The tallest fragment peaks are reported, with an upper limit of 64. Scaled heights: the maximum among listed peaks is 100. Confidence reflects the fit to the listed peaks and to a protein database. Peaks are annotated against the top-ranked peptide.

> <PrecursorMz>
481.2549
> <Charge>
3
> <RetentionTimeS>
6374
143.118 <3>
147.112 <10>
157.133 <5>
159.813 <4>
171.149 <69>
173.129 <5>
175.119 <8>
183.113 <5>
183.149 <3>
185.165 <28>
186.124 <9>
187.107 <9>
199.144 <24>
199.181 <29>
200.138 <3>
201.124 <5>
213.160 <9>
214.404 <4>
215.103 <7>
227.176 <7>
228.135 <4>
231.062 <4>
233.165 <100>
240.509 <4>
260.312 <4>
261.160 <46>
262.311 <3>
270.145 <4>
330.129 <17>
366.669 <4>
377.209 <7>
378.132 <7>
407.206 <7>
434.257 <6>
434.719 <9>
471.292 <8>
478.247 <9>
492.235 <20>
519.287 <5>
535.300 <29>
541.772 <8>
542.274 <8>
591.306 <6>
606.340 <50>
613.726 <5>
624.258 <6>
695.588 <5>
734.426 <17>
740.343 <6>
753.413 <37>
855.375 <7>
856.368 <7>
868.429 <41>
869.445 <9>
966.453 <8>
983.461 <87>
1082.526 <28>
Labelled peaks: 147.112 (y1) | 171.149 (int. VV-CO) | 185.165 (int. LV-CO) | 187.107 (int. VD-CO) | 199.144 (int. VV) | 213.160 (int. LV) | 215.103 (int. VD) | 231.062 (int. DD) | 233.165 (a2) | 261.160 (b2) | 330.129 (int. VDD) | 377.209 (y6++) | 378.132 (int. DDF) | 434.257 (y3) | 434.719 (y7++) | 492.235 (y8++) | 535.300 (y4) | 541.772 (y9++) | 542.274 (y9++ M+1) | 591.306 (y10++) | 606.340 (y5) | 753.413 (y6) | 868.429 (y7) | 966.453 (y8-NH3) | 983.461 (y8) | 1082.526 (y9)
Top candidate: FLVVDDFATMRK
Chance of being right: 0.99
Modifications: none
Elemental formula: C66H104N16O18S
Monoisotopic mass: 1440.7435 Da
Mass error: -0.5 ppm
Explained intensity: 76%
Bond coverage: 9 of 11
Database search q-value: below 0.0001
Observed mass: 1440.743 Da
Order taken from the database: F1-L2, M10-R11

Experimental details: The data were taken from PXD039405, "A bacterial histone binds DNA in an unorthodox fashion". Recorded for this sample: organism: Bdellovibrio bacteriovorus; material: cells; extract: whole cell extract; method: Q Exactive, HCD, 120 min gradient. Protease: trypsin. The fragments were produced by HCD.